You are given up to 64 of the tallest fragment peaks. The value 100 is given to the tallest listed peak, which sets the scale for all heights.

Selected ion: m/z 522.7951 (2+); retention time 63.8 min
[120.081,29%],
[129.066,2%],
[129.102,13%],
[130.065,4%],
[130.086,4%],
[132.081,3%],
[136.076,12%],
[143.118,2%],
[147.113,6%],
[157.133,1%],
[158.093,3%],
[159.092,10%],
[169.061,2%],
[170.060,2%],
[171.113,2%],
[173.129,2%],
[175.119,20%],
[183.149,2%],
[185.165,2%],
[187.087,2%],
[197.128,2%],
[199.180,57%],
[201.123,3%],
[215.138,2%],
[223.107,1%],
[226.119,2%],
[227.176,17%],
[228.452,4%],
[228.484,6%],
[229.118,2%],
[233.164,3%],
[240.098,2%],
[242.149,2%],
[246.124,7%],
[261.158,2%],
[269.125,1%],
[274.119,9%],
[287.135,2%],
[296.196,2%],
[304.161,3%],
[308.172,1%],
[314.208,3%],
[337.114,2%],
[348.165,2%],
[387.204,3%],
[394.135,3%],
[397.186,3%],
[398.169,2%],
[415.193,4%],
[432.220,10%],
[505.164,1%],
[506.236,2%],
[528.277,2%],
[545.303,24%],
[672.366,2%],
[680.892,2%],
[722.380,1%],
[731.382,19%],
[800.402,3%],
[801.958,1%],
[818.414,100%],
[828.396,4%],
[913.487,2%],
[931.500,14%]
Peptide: LLSWLQER
Assignment confidence: 0.99
Mods: none | Elemental formula: C48H77N13O13 | Theoretical neutral mass: 1043.5764 Da | Error: -0.7 ppm | Bonds covered: 7 of 7 | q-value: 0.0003 | Neutral mass: 1043.576 Da
Ions assigned:
* 818.414 = y6
* 199.180 = a2
* 545.303 = y4
* 175.119 = y1
* 731.382 = y5
* 227.176 = b2
* 931.500 = y7
* 432.220 = y3
* 159.092 = Imm-W
* 274.119 = int SW
* 246.124 = int SW-CO
* 415.193 = y3-NH3
* 314.208 = b3
* 201.123 = int LS
* 387.204 = int LSW
* 158.093 = y1-NH3
* 304.161 = y2
* 800.402 = y6-H2O
* 913.487 = y7-H2O
* 528.277 = y4-NH3
* 173.129 = int LS-CO
* 242.149 = int LQ
* 296.196 = b3-H2O
* 287.135 = y2-NH3

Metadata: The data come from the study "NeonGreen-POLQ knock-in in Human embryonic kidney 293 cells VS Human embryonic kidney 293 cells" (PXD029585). The sample material stems from Homo sapiens. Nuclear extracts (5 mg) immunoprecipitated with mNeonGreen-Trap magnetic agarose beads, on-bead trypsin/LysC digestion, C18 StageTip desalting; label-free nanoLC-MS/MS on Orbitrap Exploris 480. The digesting enzyme was trypsin. Fragment spectra were generated by HCD and measured on Orbitrap Exploris 480.